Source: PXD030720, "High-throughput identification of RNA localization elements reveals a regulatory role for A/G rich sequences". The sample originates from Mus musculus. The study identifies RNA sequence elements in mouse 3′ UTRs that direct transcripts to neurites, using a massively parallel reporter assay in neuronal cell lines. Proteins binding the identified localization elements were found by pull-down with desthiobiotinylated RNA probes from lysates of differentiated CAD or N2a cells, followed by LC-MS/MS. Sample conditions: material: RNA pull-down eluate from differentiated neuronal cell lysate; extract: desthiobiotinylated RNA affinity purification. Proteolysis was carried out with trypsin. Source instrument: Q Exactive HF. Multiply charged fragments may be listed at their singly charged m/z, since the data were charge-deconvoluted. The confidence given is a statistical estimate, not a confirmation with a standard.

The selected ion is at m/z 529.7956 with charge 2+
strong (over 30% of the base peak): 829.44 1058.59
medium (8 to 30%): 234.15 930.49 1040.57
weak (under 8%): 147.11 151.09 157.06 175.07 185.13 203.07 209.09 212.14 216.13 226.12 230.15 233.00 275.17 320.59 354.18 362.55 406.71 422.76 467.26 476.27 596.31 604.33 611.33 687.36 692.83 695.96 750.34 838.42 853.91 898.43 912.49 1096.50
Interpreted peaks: [(147.11, "y1+ +K"), (234.15, "y2+ +S"), (476.27, "y4+ +LE"), (604.33, "y5+ +Q"), (829.44, "y7+ +PQ"), (930.49, "y8+ +T"), (230.15, "b2+ +KT"), (912.49, "b8+"), (216.13, "y2-H2O+"), (406.71, "y7-NH3++"), (212.14, "b2-H2O+"), (1058.59, "prec+"), (226.12, "internal-PQ"), (354.18, "internal-PQQ"), (467.26, "internal-PQQL"), (596.31, "internal-PQQLE")]
Likeliest peptide: KTPQQLESK
Posterior probability: 99%
Formula: C45H79N13O16
Mass error: -0.1 ppm
Intensity explained: 77%
Bond coverage: 6 of 8
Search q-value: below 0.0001
Protein: Eukaryotic translation initiation factor 5B (Eif5b, Q05D44)
Organism: Mus musculus
Neutral mass: 1057.577 Da
Order taken from the database: P3-Q4, L6-E7